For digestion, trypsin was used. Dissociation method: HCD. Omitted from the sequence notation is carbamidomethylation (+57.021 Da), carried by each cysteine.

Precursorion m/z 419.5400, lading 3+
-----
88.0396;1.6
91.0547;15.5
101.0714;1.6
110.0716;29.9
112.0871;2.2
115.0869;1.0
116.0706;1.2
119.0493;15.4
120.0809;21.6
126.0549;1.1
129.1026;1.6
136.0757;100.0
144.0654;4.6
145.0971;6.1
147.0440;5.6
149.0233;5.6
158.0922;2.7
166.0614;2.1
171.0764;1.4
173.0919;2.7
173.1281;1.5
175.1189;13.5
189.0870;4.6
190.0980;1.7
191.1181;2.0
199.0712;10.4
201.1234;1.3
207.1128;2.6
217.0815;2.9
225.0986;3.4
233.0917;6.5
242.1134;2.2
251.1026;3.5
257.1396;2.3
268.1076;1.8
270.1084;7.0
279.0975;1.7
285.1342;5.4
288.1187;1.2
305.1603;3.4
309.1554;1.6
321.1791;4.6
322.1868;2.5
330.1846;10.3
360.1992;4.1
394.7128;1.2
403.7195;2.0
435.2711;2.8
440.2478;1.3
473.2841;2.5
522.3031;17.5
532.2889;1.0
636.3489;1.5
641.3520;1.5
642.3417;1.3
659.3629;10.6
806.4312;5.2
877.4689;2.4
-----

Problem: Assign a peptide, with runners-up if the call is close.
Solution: YDTAFHSLFR (0.99)

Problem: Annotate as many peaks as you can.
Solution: 88.0396 D immonium, 110.0716 H immonium, 112.0871 R-NH3 immonium, 120.0809 F immonium, 136.0757 Y immonium, 145.0971 int. TA-CO, 158.0922 y(1)-NH3, 173.0919 int. TA, 173.1281 int. SL-CO, 175.1189 y(1), 189.0870 int. DT-CO, 199.0712 int. DT-H2O, 201.1234 int. SL, 217.0815 int. DT, 225.0986 int. HS, 251.1026 a(2), 257.1396 int. FH-CO, 270.1084 int. DTA-H2O, 279.0975 b(2), 285.1342 int. FH, 288.1187 int. DTA, 305.1603 y(2)-NH3, 321.1791 y(5)-H2O^2, 322.1868 y(2), 330.1846 y(5)^2, 394.7128 y(6)-H2O^2, 403.7195 y(6)^2, 435.2711 y(3), 522.3031 y(4), 641.3520 y(5)-H2O, 642.3417 y(5)-NH3, 659.3629 y(5), 806.4312 y(6), 877.4689 y(7)

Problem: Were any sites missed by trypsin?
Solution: No.

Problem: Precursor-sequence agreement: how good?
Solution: The calculated m/z is 419.5401, so the error is -0.3 ppm.